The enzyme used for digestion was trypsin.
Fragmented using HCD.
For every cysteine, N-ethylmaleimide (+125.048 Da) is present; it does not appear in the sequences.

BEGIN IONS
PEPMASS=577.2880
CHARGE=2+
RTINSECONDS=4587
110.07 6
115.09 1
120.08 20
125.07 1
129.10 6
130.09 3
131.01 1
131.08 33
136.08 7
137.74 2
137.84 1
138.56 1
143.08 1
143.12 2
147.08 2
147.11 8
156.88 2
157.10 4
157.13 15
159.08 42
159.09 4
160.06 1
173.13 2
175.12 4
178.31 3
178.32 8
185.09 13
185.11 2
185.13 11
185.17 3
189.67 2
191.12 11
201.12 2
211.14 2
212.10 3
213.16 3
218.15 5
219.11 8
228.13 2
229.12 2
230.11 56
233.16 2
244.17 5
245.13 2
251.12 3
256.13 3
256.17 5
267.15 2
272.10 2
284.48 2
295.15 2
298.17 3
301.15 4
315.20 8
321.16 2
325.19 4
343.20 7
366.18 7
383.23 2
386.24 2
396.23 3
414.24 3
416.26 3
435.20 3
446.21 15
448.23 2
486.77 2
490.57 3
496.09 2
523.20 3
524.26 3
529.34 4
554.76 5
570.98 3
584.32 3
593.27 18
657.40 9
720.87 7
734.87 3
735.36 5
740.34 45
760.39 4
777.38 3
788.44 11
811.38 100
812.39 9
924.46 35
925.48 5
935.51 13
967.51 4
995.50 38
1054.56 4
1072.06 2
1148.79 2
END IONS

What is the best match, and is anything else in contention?
SAALAFFCAK (99%)

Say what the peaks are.
int(AA-28) (115.09), imm(F) (120.08), y1-18 (129.10), y1-17 (130.09), a2 (131.08), int(AA) (143.08), y1 (147.11), int(AL-28) (157.13), b2 (159.08), int(AL) (185.13), int(AF-28) (191.12), y2-17 (201.12), b3-18 (212.10), y2 (218.15), int(AF) (219.11), b3 (230.11), int(AAL) (256.17), a4 (315.20), b4-18 (325.19), b4 (343.20), int(AFF) (366.18), a5 (386.24), b5-18 (396.23), b5 (414.24), y3 (446.21), int(FFC) (523.20), y4 (593.27), y5 (740.34), y6 (811.38), y7 (924.46), y8 (995.50)

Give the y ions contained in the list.
y1, y2, y3, y4, y5, y6, y7 and y8.

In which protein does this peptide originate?
RHTO0S13e02256g1_1 (RHTO0S_13e02256g, A0A061BA56, Rhodotorula toruloides), residues 261 to 270 (shared; other genes: 2).

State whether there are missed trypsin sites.
Zero missed sites.

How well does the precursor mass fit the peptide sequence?
The theoretical m/z is 577.2892, which gives an error of -2.0 ppm.